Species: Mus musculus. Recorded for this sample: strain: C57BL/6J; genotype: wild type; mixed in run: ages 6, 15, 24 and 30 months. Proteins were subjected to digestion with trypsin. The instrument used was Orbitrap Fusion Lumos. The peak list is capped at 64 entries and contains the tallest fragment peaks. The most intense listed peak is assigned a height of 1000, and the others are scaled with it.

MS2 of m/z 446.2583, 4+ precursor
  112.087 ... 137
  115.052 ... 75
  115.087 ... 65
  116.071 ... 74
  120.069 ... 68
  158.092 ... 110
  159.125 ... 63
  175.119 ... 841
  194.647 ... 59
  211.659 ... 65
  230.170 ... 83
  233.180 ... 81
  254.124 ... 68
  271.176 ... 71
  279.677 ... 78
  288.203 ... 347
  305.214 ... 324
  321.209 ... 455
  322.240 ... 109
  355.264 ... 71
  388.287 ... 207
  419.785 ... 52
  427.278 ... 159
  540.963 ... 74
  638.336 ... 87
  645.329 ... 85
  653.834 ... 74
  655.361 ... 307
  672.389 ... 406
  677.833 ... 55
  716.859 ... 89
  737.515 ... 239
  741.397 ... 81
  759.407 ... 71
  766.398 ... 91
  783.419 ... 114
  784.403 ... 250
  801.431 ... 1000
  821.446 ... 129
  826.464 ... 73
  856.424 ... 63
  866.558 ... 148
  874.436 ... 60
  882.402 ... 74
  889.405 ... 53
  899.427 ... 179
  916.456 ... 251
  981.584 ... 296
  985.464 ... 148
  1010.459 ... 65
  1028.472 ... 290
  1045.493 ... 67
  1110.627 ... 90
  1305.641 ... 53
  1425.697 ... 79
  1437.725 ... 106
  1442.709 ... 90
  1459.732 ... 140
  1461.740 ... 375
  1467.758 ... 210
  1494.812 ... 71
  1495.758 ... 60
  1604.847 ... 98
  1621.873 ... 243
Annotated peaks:
* 112.087 = Imm-R-NH3
* 158.092 = y1-NH3
* 175.119 = y1
* 271.176 = y2-NH3
* 279.677 = y4^2+
* 288.203 = y2
* 305.214 = whole tag
* 427.278 = y3-NH3
* 655.361 = y5-NH3
* 672.389 = y5
* 737.515 = b1
* 783.419 = y6-H2O
* 784.403 = y6-NH3
* 801.431 = y6
* 866.558 = b2
* 899.427 = y7-NH3
* 916.456 = y7
* 981.584 = b3
* 1028.472 = y8-NH3
* 1045.493 = y8
* 1110.627 = b4
* 1494.812 = b7
Putative IDs:
- (tmtpro)-K(tmtpro)EDENNRLR, very high
Modified residues: a TMTpro tag on the N-terminus and a TMTpro tag on K1
Chemical formula: C62[13C]14H130N20[15N]4O24
Share of listed intensity explained: 57%
Backbone bonds with an ion: 7 of 8
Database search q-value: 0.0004
Protein match: Protein HEXIM1 (Hexim1, Q8R409)
Taxon: Mus musculus
Precursor neutral mass: 1781.004 Da